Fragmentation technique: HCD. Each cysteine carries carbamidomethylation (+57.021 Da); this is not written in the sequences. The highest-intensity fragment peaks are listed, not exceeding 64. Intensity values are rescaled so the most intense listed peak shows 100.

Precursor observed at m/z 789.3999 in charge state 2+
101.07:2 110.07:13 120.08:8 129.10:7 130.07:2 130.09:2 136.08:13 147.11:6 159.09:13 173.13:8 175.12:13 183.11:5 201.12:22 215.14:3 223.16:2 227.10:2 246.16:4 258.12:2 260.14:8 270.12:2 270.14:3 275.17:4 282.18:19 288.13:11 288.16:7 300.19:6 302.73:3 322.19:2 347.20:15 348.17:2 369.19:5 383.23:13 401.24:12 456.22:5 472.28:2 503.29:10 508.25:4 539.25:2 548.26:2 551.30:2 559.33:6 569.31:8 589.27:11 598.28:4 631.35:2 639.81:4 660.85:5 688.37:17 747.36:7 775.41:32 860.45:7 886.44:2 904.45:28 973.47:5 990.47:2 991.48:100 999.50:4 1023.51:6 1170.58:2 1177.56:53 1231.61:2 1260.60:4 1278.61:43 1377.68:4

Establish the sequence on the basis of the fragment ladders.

The precursor ion (m/z 789.3999, charge 2+) has a neutral mass of 1576.785 Da.

y ladder, starting at 19.018 for water plus a proton, read from the C-terminus:
y1 175.12: +156.10 = R
y2 246.16: +71.04 = A
y3 347.20: +101.04 = T
y? 503.29: +156.09 = a gap consistent with R, or G + V
y? 631.35: +128.06 = Q
y? 688.37: +57.02 = G
y? 775.41: +87.04 = S
y? 904.45: +129.04 = E
y? 991.48: +87.03 = S
y? 1177.56: +186.08 = W
y? 1278.61: +101.05 = T
y? 1377.68: +99.07 = V
Last y ion to MH+: 200.11 = a gap consistent with L/I + S, or T + V

b ions read from the N-terminal end; the starting point is a proton (1.007):
b2 201.12: +200.11 = a gap consistent with L/I + S, or T + V
b3 300.19: +99.07 = V
b4 401.24: +101.05 = T
b? 1231.61: +830.37 = a gap, left open
Spacing between the final b ion and MH+ minus water: 328.17 = a gap, left open

Result: <gap 200.11>VTWSESGQ<gap 156.09>TAR, incomplete where a mass is shown.

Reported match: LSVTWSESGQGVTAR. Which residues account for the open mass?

Gap 200.11 -> LS (200.116)
Gap 156.09 -> GV (156.090)
Total: 1576.785 Da calculated, 1576.785 Da from the precursor.

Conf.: 99%
Fragment matches:
| m/z | ion |
|---|---|
| 101.07 | Imm-Q |
| 159.09 | Imm-W |
| 173.13 | a(2) |
| 175.12 | y(1) |
| 183.11 | b(2)-H2O |
| 201.12 | b(2) |
| 246.16 | y(2) |
| 260.14 | TW-CO internal |
| 270.12 | TW-H2O internal |
| 270.14 | SVT-H2O internal |
| 282.18 | b(3)-H2O |
| 288.13 | TW internal |
| 288.16 | SVT internal |
| 300.19 | b(3) |
| 347.20 | y(3) |
| 383.23 | b(4)-H2O |
| 401.24 | b(4) |
| 503.29 | y(5) |
| 569.31 | b(5)-H2O |
| 631.35 | y(6) |
| 639.81 | y(12)²⁺ |
| 688.37 | y(7) |
| 775.41 | y(8) |
| 886.44 | y(9)-H2O |
| 904.45 | y(9) |
| 973.47 | y(10)-H2O |
| 991.48 | y(10) |
| 1177.56 | y(11) |
| 1231.61 | b(12) |
| 1260.60 | y(12)-H2O |
| 1278.61 | y(12) |
| 1377.68 | y(13) |